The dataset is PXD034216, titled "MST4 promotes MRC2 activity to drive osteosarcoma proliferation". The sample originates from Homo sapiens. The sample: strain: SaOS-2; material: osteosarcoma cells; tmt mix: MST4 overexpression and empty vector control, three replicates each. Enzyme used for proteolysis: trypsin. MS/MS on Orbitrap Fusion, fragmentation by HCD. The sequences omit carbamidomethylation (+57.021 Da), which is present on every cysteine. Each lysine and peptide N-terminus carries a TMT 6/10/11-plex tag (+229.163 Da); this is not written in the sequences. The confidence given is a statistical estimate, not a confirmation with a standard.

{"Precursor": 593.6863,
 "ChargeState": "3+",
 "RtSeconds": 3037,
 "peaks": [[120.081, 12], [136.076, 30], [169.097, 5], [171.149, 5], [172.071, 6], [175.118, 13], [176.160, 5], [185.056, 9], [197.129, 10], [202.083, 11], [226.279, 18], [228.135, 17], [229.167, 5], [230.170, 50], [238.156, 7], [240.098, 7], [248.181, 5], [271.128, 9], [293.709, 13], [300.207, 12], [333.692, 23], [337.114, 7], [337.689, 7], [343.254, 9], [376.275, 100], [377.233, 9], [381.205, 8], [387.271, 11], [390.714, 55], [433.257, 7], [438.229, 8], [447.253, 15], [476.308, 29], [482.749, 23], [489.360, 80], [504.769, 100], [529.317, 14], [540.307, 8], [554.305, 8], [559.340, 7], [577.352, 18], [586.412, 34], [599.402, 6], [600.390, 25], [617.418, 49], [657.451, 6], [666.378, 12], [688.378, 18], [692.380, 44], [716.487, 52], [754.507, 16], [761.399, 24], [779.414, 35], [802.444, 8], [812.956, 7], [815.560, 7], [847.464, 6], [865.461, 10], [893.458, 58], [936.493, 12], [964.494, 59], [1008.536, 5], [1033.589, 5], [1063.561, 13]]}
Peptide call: FVTDSNAVVQLK - 99%
PTMs: only the fixed ones
Precursor mass error: +1.5 ppm
Intensity explained: 54%
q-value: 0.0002
Protein: Cytoskeleton-associated protein 5 (CKAP5, Q14008)
Position in protein: 56-67
Species: Homo sapiens
Order not fixed by the main ion series: F1-V2
Fragment annotation: {"Imm-F": 120.081, "internal SN": 202.083, "internal VQ": 228.135, "cleaved tag": 230.170, "y_1": 376.275, "b_2": 476.308, "y_2": 489.360, "b_3-H2O": 559.340, "b_3": 577.352, "y_3-NH3": 600.390, "y_3": 617.418, "b_4": 692.380, "y_4": 716.487, "b_5-H2O": 761.399, "b_5": 779.414, "y_5": 815.560, "a_6": 865.461, "b_6": 893.458, "a_7": 936.493, "b_7": 964.494, "b_8": 1063.561}